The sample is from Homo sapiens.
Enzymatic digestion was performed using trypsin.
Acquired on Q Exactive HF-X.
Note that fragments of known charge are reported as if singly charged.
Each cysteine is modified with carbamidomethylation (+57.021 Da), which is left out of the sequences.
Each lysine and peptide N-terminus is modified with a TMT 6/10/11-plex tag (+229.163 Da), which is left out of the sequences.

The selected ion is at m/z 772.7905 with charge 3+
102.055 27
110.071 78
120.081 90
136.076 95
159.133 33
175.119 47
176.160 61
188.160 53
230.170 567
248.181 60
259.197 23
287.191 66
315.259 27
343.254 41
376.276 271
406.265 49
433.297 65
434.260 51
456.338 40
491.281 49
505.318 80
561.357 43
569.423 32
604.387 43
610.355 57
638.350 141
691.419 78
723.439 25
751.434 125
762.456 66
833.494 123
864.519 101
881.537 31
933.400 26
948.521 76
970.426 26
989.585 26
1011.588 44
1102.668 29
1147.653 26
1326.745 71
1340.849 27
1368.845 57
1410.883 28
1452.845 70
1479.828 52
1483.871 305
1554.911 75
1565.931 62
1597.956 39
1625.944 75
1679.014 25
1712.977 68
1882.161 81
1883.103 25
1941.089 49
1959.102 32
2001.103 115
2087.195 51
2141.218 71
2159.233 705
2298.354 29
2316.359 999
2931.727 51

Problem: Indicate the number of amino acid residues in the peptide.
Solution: It has 15 residues.

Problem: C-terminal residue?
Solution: The residue is lysine (K).

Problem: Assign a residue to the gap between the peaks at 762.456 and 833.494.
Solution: The peaks are 71.038 apart, matching alanine (A) with residue mass 71.037.

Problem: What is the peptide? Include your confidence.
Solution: GFGFILFKDAASVEK
P(correct): 99%

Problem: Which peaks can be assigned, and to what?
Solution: {"102.055": "immonium E", "120.081": "immonium F", "230.170": "whole tag", "259.197": "a1", "287.191": "b1", "376.276": "y1", "406.265": "a2", "434.260": "b2", "491.281": "b3", "505.318": "y2", "604.387": "y3", "610.355": "a4", "638.350": "b4", "691.419": "y4", "723.439": "a5", "751.434": "b5", "762.456": "y5", "833.494": "y6", "864.519": "b6", "948.521": "y7", "1011.588": "b7", "1340.849": "a8", "1368.845": "b8", "1452.845": "y9", "1483.871": "b9", "1554.911": "b10", "1565.931": "y10", "1597.956": "a11", "1625.944": "b11", "1679.014": "y11", "1712.977": "b12", "1883.103": "y13", "1941.089": "b14", "2316.359": "precursor"}

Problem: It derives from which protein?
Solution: Heterogeneous nuclear ribonucleoprotein A/B (HNRNPAB, Q99729), residues 111 to 125.

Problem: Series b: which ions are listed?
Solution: b1, b2, b3, b4, b5, b6, b7, b8, b9, b10, b11, b12 and b14.

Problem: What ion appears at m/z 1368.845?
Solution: m/z 1368.845 = b8; the first 8 residues (GFGFILFK), charge 1+.

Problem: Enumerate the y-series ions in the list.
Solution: y1, y2, y3, y4, y5, y6, y7, y9, y10, y11 and y13.